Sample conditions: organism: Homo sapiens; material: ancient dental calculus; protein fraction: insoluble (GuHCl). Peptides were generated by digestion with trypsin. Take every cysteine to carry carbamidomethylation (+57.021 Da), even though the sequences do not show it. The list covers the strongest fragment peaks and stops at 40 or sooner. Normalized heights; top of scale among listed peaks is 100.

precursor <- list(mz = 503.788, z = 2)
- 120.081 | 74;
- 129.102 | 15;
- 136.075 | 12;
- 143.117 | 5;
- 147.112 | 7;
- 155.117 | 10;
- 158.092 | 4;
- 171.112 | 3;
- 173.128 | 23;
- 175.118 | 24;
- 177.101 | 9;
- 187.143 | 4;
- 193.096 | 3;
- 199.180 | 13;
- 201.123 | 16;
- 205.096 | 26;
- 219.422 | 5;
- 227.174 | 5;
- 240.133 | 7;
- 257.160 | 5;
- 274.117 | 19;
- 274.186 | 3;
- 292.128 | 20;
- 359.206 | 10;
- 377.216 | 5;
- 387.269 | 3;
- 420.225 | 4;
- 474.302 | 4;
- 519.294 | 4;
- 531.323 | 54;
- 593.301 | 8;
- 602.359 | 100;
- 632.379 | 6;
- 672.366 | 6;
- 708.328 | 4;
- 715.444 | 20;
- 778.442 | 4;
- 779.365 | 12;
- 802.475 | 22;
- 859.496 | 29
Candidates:
#1 FGSIAGSIVR	0.99
PTMs: none | Chemical formula: C45H75N13O13 | Monoisotopic mass: 1005.5607 Da | Explained intensity: 75% | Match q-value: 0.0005 | Precursor neutral mass: 1005.561 Da
Fragment assignments: y6+ 602.359 | imm. F 120.081 | y5+ 531.323 | y9+ 859.496 | b2+ 205.096 | y1+ 175.118 | internal SI-CO 173.128 | y8+ 802.475 | y7+ 715.444 | b3+ 292.128 | b3-H2O+ 274.117 | internal SI 201.123 | a2+ 177.101 | y2-NH3+ 257.160 | y4+ 474.302 | y1-NH3+ 158.092 | y3+ 387.269 | y2+ 274.186